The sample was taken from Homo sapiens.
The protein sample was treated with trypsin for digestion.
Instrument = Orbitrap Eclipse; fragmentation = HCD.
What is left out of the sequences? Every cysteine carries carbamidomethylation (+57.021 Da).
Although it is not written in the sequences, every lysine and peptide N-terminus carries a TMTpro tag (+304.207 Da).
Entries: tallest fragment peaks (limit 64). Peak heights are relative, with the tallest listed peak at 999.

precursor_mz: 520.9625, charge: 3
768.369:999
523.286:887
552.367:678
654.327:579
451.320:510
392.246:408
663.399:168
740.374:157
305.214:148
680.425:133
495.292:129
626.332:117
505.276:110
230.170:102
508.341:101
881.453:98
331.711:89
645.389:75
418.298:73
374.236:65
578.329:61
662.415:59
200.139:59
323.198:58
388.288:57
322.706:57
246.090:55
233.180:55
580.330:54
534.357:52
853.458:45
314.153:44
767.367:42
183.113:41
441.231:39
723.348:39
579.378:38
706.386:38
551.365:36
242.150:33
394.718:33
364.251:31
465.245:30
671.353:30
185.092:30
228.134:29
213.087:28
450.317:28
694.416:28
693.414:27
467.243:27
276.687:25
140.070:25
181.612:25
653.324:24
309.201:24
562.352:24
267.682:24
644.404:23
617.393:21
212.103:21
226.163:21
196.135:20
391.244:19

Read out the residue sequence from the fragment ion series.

A precursor at m/z 520.9625 with charge 3+ means a neutral mass of 1559.866 Da.

y series (read from the C-terminus; start 19.018, water plus a proton):
y1 451.320: +432.302 = K(+304.21)
y2 552.367: +101.047 = T
y3 680.425: +128.058 = Q
What remains between the final y ion and the whole peptide (MH+)? 880.45 = a gap, left open

b ions read from the N-terminal end; the starting point is a proton (1.007):
b1 392.246: +391.239 = S with the terminal +304.21
b2 523.286: +131.040 = M
b3 654.327: +131.041 = M
b4 768.369: +114.042 = N
b5 881.453: +113.084 = L/I
Mass difference, last b ion to MH+ minus H2O: 661.41 = a gap, left open

The match is the peptide SMMNLQTK. Its calculated mass is 1559.866 Da. The masses do not tell L from I, so that choice is not read from the ladders.

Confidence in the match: 99%
Peaks accounted for:
  200.139 NL-28 internal
  226.163 y1^2
  228.134 NL internal
  242.150 LQ internal
  246.090 MN internal
  267.682 y2-18^2
  276.687 y2^2
  305.214 whole tag
  331.711 y3-18^2
  364.251 a1
  392.246 b1
  451.320 y1
  495.292 a2
  505.276 b2-18
  523.286 b2
  534.357 y2-18
  552.367 y2
  626.332 a3
  654.327 b3
  662.415 y3-18
  663.399 y3-17
  680.425 y3
  740.374 a4
  768.369 b4
  853.458 a5
  881.453 b5